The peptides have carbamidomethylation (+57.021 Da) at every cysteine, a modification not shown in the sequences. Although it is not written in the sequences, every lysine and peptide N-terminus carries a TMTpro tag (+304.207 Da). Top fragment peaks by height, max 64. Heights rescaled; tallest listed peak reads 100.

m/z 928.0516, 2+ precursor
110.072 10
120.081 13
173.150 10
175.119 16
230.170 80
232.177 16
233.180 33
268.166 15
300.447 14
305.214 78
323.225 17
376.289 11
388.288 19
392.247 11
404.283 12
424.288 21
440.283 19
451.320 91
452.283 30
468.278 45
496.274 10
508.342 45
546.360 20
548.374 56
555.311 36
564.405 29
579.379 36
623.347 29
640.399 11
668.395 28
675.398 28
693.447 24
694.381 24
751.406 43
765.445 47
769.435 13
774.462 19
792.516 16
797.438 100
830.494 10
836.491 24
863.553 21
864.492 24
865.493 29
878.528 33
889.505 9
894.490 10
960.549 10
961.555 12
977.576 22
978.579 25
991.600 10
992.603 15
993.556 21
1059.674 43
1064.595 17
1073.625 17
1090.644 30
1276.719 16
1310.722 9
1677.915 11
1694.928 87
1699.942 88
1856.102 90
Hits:
- FGNAGLLLGEAGK - 99%
Modifications: only the fixed ones; Molecular formula: C72[13C]14H141N17[15N]4O23; Theoretical neutral mass: 1854.0860 Da; From protein: Very long-chain specific acyl-CoA dehydrogenase, mitochondrial (ACADVL, P49748); Protein positions: 495-507; Species: Homo sapiens; Precursor neutral mass: 1854.089 Da
Identified fragments:
mz,ion
451.320,y1
508.342,y2
579.379,y3
765.445,y5
878.528,y6
452.283,b1
623.347,b3
694.381,b4
751.406,b5
864.492,b6
977.576,b7
1276.719,b10
960.549,b7-NH3
1073.625,b8-NH3
424.288,a1
836.491,a6
120.081,imm. F
305.214,cleaved tag
961.555,b7-NH3 isotope
978.579,b7 isotope

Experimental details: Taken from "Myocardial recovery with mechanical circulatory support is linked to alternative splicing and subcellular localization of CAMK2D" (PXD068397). Species: Homo sapiens. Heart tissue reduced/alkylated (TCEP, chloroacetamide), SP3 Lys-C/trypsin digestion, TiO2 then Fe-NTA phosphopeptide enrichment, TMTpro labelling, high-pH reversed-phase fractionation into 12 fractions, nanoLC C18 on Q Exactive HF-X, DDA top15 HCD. The sample was digested using trypsin. MS instrument: Q Exactive HF-X. Multiply charged fragments may be listed at their singly charged m/z, since the data were charge-deconvoluted.